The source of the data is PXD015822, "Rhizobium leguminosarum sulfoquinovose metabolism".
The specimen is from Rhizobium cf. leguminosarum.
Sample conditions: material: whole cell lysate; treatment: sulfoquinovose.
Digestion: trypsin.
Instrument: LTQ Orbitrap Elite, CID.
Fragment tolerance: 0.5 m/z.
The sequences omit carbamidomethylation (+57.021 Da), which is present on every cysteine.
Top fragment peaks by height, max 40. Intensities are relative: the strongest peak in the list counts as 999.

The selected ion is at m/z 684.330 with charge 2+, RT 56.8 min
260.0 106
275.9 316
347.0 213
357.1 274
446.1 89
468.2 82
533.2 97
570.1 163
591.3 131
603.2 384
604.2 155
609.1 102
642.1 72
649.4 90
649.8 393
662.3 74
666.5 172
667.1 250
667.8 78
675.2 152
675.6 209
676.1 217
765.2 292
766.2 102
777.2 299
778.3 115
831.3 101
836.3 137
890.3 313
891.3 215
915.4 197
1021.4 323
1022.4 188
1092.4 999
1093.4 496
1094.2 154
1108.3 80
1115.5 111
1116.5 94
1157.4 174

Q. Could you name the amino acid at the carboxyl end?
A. Residue: lysine (K).

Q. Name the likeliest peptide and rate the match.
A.
1. FQAMLDESADLK [almost certain]

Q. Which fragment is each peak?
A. y2 at 260.0; b2 at 275.9; b3 at 347.0; y3-H2O at 357.1; y4 at 446.1; y5 at 533.2; b5 at 591.3; y6 at 662.3; p-H2O++ at 675.2; y7 at 777.2; y7 iso1 at 778.3; y8 at 890.3; y8 iso1 at 891.3; y9 at 1021.4; y9 iso1 at 1022.4; y10 at 1092.4; y10 iso1 at 1093.4; b10 at 1108.3